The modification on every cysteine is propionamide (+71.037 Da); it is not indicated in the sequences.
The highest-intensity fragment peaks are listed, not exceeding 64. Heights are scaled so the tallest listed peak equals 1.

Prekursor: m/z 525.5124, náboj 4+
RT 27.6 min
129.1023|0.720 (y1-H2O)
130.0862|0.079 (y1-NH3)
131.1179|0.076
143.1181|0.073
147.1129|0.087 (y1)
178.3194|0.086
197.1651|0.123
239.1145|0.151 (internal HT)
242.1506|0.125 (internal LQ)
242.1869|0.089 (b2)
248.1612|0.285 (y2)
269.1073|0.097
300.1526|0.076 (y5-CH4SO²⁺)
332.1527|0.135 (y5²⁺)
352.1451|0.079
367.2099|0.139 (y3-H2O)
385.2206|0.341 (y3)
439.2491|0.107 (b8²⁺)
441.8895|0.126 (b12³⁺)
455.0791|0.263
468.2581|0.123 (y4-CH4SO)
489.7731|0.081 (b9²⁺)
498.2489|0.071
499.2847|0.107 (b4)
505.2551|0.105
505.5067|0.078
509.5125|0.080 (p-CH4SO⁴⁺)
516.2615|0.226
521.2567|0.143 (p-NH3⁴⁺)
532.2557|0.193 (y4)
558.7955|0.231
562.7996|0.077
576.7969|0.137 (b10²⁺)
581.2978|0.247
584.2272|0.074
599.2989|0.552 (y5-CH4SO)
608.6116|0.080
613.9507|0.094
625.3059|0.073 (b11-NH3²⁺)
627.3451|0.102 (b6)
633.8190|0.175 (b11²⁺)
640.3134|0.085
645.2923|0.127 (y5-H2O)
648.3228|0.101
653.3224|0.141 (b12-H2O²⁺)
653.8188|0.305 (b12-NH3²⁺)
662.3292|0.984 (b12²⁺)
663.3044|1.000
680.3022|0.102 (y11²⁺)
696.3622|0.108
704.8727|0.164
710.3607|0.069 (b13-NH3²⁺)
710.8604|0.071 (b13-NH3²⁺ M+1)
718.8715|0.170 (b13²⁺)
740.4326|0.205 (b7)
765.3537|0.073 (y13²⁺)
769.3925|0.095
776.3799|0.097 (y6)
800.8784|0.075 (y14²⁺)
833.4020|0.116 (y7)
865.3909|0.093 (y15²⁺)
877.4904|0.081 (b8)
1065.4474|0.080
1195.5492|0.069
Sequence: KLQEAGIHTCNGLMM[Oxidation]HTK
Confidence: 55%
Other contenders: KLQEAGIHTCNGLM[Oxidation]MHTK (45%)
The peaks do not settle the modification site.
Neutral mass: 2098.020 Da

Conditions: The study asks how the meiotic recombinase DMC1 of Arabidopsis is ubiquitinated and degraded. Recombinant DMC1 expressed in and purified from E. coli was ubiquitinated in vitro and analysed by LC-MS/MS to map ubiquitinated lysines. Experimental condition: organism: Arabidopsis thaliana; material: recombinant DMC1 protein purified from Escherichia coli; treatment: in vitro ubiquitination assay. The proteins underwent trypsin digestion. The instrument used was Orbitrap Fusion Lumos.